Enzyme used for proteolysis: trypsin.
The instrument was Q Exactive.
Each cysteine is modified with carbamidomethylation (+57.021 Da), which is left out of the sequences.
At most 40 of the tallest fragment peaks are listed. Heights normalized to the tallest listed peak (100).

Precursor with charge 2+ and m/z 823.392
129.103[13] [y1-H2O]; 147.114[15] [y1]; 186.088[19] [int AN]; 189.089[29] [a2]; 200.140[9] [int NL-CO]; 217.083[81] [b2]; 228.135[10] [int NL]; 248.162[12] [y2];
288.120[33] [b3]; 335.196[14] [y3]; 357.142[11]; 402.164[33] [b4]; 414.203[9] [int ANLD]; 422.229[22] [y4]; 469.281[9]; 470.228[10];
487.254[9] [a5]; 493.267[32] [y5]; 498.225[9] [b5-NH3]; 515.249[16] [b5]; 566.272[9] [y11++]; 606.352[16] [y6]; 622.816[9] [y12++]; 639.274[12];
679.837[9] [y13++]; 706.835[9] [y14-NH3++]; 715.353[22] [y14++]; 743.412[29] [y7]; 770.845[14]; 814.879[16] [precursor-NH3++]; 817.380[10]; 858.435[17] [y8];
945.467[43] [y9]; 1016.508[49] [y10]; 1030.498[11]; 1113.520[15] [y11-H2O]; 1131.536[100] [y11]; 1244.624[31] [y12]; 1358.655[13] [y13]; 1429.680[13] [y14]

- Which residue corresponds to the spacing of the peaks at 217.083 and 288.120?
  With a residue mass of 71.037, alanine (A) matches the gap of 71.037.

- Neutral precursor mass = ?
  1644.769 Da, the result of (m/z minus 1.00728) times 2.

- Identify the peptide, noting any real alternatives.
  * SEANLDASDHLASSTK (99%)

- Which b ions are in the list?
  b2, b3, b4 and b5.